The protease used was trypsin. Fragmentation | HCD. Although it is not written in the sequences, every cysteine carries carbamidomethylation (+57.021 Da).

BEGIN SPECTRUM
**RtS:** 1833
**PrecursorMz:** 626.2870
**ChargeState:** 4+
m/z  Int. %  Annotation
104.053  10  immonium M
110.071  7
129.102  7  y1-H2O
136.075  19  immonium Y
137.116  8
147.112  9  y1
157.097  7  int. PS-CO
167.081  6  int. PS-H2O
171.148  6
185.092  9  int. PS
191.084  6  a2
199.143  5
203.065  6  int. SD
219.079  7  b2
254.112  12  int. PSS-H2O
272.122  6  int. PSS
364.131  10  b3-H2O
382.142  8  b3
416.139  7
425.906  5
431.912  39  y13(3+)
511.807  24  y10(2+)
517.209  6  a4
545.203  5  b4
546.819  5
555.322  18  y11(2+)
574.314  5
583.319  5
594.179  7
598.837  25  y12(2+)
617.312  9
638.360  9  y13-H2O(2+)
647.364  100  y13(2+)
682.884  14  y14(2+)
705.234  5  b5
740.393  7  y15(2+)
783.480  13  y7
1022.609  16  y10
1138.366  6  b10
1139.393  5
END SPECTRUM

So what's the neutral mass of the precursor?
2501.119 Da, the result of (m/z minus 1.00728) times 4.

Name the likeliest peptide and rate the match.
MSYYCSGSSDAPSSPAAPRPASKK
How sure: 99%